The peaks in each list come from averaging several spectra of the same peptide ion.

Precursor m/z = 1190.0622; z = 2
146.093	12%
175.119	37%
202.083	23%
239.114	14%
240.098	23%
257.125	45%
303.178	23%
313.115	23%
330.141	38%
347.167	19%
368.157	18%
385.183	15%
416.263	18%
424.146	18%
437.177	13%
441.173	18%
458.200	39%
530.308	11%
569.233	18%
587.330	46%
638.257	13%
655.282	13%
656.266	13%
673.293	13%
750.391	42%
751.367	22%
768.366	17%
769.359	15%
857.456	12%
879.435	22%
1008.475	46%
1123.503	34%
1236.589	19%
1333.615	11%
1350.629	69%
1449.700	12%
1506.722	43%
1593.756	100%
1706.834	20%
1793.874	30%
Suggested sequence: SNQQQSISGVNLDEEYGNLQR
Assignment confidence: 0.99
Competing matches: nothing close
Mods: none | Formula: C97H155N31O39 | Bonds covered: 19 of 20 | From protein: Flagellar hook-associated protein 1 (flgK, P33235) | Residues: 501-521
Assigned peaks:
- 175.12: y1
- 303.18: y2
- 416.26: y3
- 530.31: y4
- 587.33: y5
- 750.39: y6
- 879.44: y7
- 1008.48: y8
- 1123.50: y9
- 1236.59: y10
- 1350.63: y11
- 1449.70: y12
- 1506.72: y13
- 1593.76: y14
- 1706.83: y15
- 1793.87: y16
- 202.08: b2
- 330.14: b3
- 458.20: b4
- 673.29: b6
- 1333.62: y11-17
- 313.12: b3-17
- 441.17: b4-17
- 569.23: b5-17
- 655.28: b6-18
- 656.27: b6-17
- 768.37: b7-18
- 257.13: internal QQ
- 385.18: internal QQQ
- 769.36: b7-18 isotope

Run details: The sample was sourced from Escherichia coli. Fragmentation = HCD.